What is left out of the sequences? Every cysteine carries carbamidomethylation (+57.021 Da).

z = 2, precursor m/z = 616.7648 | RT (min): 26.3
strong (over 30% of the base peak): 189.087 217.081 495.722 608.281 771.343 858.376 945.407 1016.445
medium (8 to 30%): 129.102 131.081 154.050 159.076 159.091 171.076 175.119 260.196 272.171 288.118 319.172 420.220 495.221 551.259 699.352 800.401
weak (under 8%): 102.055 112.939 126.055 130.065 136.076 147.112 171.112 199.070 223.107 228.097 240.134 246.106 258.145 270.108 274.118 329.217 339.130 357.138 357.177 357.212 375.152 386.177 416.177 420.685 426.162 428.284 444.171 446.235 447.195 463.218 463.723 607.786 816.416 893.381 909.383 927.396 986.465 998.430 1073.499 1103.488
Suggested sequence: SEASSYGMTGSR
Assignment confidence: confident, 99%
Calculated monoisotopic mass: 1231.5139 Da; Mass error: +0.9 ppm; Intensity explained: 69%; Bonds covered: 9 of 11; Protein match: non-specific serine/threonine protein kinase (AXG93_4170s1090, A0A176VL24); Position in protein: 123-134; Organism: Marchantia polymorpha; Measured neutral mass: 1231.515 Da
Peak assignments: imm. E (102.055), internal AS-CO (131.081), imm. Y (136.076), internal AS (159.076), y1 (175.119), a2 (189.087), b2-H2O (199.070), b2 (217.081), internal ASS-H2O (228.097), internal ASS (246.106), b3-H2O (270.108), b3 (288.118), y3 (319.172), b4-H2O (357.138), b4 (375.152), y7++ (386.177), y4 (420.220), y8-H2O++ (420.685), b5-H2O (444.171), y5 (551.259), y6 (608.281), y7 (771.343), y8 (858.376), y9-H2O (927.396), y9 (945.407), y10-H2O (998.430), y10 (1016.445)

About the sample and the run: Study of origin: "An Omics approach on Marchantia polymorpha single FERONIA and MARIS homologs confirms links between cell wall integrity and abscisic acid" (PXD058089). The specimen is from Marchantia polymorpha. Sample details: run type: fraction series; material: thallus with rhizoids; pooled conditions: Tak-1, Tak-2, Mpfer-1, Mpmri-1; extract: strong cation exchange fractionation; fraction: SCX fraction 5. The digesting enzyme was trypsin. Peptides were fragmented with HCD and the spectra were recorded on Q Exactive Plus.